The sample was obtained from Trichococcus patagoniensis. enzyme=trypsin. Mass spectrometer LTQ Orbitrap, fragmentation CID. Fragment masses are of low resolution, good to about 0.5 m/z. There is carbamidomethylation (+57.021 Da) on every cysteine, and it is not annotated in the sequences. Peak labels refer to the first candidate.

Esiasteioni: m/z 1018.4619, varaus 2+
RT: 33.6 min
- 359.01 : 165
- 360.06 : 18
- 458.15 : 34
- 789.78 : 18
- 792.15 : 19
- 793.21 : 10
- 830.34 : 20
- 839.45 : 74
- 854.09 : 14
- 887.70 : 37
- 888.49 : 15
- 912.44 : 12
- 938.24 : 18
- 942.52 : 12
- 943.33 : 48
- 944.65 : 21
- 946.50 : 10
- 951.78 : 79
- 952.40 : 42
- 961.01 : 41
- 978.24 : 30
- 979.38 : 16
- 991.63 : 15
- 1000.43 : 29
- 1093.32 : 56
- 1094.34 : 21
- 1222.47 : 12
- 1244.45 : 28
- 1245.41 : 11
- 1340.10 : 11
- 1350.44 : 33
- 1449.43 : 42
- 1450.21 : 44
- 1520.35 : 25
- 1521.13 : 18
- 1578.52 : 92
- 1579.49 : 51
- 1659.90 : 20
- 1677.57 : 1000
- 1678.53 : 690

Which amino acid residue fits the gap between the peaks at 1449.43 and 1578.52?
A gap of 129.09 fits glutamate (E), residue mass 129.04.

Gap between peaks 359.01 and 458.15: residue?
The residue matching the gap of 99.14 is valine (V), residue mass 99.07.

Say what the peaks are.
359.01 y3, 360.06 y3 iso1, 458.15 y4, 792.15 b7, 793.21 b7 iso1, 839.45 b14++, 887.70 b15++, 943.33 y8, 951.78 b16++, 978.24 b8, 979.38 b8 iso1, 1093.32 b9, 1094.34 b9 iso1, 1244.45 y10, 1245.41 y10 iso1, 1350.44 b11, 1449.43 b12, 1578.52 b13, 1579.49 b13 iso1, 1677.57 b14, 1678.53 b14 iso1

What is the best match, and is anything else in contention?
  AGSYHFEWDKEVEVPQD (0.99)